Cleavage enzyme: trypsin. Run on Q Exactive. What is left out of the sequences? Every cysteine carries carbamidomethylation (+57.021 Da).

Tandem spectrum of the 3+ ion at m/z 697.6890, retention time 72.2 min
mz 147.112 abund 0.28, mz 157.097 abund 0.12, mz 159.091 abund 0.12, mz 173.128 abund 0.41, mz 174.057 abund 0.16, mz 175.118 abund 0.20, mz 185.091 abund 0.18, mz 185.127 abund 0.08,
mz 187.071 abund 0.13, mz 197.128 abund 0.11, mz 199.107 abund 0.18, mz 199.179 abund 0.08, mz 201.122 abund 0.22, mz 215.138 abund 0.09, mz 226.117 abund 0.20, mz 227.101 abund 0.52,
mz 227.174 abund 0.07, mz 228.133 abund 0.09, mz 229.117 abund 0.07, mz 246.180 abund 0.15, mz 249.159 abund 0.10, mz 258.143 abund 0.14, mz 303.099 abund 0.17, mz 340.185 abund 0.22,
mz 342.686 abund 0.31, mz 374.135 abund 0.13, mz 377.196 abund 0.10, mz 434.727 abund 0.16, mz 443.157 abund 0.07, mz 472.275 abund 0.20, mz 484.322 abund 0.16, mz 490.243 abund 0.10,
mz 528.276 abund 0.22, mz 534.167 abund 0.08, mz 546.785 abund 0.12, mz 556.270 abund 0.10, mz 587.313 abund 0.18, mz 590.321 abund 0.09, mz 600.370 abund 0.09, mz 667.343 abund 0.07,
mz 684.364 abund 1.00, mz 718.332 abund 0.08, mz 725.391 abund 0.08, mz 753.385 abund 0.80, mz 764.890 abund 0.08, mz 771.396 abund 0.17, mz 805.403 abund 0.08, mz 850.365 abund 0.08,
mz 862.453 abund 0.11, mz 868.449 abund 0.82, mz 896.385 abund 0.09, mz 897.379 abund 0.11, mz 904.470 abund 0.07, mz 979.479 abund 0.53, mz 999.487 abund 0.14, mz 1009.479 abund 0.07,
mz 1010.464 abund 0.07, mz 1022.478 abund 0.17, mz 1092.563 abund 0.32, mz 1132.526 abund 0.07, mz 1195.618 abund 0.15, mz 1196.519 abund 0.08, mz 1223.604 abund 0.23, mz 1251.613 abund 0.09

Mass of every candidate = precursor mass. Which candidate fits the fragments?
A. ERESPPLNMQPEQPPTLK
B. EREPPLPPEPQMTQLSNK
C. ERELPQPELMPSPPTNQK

C, sequence ERELPQPELMPSPPTNQK.

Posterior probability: 99%
Interpreted peaks: {"y1": 147.112, "PS-CO internal": 157.097, "PS internal": 185.091, "PT internal": 199.107, "PQ internal": 226.117, "PE internal": 227.101, "y2-NH3": 258.143, "ELP internal": 340.185, "y6 2+": 342.686, "b6 2+": 377.196, "y8 2+": 434.727, "b8 2+": 490.243, "b4": 528.276, "b9 2+": 546.785, "y5": 587.313, "y6-NH3": 667.343, "y6": 684.364, "a6": 725.391, "b6": 753.385, "y7": 771.396, "y8": 868.449, "b8": 979.479, "y9": 999.487, "b9": 1092.563, "b10": 1223.604}